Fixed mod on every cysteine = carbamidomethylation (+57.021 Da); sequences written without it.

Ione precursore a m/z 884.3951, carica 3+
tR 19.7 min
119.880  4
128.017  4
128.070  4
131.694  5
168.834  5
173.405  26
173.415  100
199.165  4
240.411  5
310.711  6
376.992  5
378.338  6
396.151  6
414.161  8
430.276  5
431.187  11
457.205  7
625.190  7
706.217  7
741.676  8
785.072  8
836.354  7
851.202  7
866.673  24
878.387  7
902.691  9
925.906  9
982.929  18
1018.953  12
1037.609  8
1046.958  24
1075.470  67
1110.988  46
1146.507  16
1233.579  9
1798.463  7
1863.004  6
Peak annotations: 414.161 (b_5-NH3), 431.187 (b_5), 878.387 (p-H2O+++), 925.906 (y_22++), 982.929 (y_23++), 1046.958 (y_25++), 1075.470 (y_26++), 1110.988 (y_27++), 1146.507 (y_28++), 1233.579 (y_13)
Candidates:
- SSANAAGGANSGGGSSGGASGGGGGTDQDRVK [0.60]
- another sequence or form [0.40]
Measured neutral mass: 2650.163 Da

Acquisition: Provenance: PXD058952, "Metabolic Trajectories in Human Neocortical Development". Taxonomy: Homo sapiens. Protease: trypsin. The instrument was Orbitrap Fusion, and the fragmentation method was HCD.